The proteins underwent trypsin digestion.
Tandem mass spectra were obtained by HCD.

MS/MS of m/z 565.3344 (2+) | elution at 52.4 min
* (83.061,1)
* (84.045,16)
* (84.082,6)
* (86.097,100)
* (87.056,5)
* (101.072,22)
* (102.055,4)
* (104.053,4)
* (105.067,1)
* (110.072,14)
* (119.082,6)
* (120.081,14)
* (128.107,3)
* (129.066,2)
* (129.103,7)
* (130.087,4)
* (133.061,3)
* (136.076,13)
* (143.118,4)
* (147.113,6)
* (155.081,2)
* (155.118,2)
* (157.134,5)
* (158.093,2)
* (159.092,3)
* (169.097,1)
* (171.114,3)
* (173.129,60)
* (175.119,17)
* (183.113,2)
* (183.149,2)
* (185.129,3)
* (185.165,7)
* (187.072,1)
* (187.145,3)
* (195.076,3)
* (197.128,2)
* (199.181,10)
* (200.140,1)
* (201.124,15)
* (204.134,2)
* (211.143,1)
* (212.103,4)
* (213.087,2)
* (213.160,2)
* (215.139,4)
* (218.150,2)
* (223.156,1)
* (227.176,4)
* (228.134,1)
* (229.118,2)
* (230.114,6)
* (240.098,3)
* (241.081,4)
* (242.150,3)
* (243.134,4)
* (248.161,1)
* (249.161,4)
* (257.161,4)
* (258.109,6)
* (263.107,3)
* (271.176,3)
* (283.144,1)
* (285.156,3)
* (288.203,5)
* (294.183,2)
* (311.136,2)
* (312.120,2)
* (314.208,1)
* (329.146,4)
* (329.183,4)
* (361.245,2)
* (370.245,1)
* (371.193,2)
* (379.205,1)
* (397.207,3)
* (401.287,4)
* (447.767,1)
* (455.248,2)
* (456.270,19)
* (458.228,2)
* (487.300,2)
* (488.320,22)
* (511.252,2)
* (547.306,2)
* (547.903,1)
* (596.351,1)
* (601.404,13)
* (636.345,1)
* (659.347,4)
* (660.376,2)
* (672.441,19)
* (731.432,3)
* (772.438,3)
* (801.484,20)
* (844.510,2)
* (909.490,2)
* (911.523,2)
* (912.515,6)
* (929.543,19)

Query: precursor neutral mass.
1128.654 Da, i.e. (m/z − 1.00728) × 2.

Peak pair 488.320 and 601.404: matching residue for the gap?
The residue matching the gap of 113.084 is leucine or isoleucine (L/I), residue mass 113.084.

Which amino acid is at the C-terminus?
Arginine, R.

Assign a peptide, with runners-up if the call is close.
  SIQEAISILR (confidence 99%)

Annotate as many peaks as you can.
175.119 y1+; 288.203 y2+; 401.287 y3+; 488.320 y4+; 601.404 y5+; 672.441 y6+; 801.484 y7+; 929.543 y8+; 201.124 b2+; 329.183 b3+; 458.228 b4+; 158.093 y1-NH3+; 271.176 y2-NH3+; 912.515 y8-NH3+; 456.270 y8-H2O++; 183.113 b2-H2O+; 511.252 b5-H2O+; 173.129 a2+; 157.134 int AI-CO; 185.129 int AI; 199.181 int IL-CO; 227.176 int IL; 230.114 int QE-CO; 240.098 int QE-H2O; 242.150 int IQ; 258.109 int QE; 311.136 int QEA-H2O; 314.208 int ISI; 329.146 int QEA; 371.193 int IQE; 84.045 E-H2O immonium; 86.097 L/I immonium; 101.072 Q immonium; 102.055 E immonium

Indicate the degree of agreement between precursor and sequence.
Since the calculated m/z is 565.3324, the error works out to +3.5 ppm.

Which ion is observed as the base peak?
The peak at m/z 86.097 is assigned to L/I immonium, which represents the immonium ion of leucine or isoleucine.

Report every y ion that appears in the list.
y1, y2, y3, y4, y5, y6, y7 and y8.

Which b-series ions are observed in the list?
b2, b3 and b4.